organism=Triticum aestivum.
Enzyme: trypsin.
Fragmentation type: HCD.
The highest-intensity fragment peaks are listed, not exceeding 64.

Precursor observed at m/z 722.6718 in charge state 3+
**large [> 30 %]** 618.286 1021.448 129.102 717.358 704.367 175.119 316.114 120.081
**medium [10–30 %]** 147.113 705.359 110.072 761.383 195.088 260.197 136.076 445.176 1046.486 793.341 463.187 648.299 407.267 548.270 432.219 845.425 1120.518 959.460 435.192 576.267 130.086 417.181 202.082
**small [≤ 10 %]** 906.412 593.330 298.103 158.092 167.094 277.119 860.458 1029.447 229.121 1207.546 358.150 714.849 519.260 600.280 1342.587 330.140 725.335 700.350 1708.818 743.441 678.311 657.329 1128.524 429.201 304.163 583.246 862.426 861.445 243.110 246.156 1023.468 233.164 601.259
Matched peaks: 175.12 is y1, 304.16 is y2, 432.22 is y3, 618.29 is y5, 717.36 is y6, 845.43 is y7, 959.46 is y8, 1046.49 is y9, 678.31 is b5, 793.34 is b6, 906.41 is b7, 1021.45 is b8, 1120.52 is b9, 1207.55 is b10, 725.34 is b12++, 158.09 is y1-NH3, 600.28 is y5-H2O, 601.26 is y5-NH3, 1029.45 is y9-NH3, 1128.52 is y10-NH3, 202.08 is int SN, 243.11 is int NQ, 330.14 is int SNQ, 136.08 is Imm-Y
Call: KYEQEDLDVSNQVGEQER (0.99)
Molecular formula: C89H140N26O37 | Calculated monoisotopic mass: 2164.9873 Da | Precursor error: +2.9 ppm | Share of listed intensity explained: 44% | Bond coverage: 12 of 17 | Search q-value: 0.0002 | Source protein: Eukaryotic translation initiation factor 3 subunit B (CFC21_068226, A0A9R1KPF5) | Protein positions: 630-647 | Precursor neutral mass: 2164.994 Da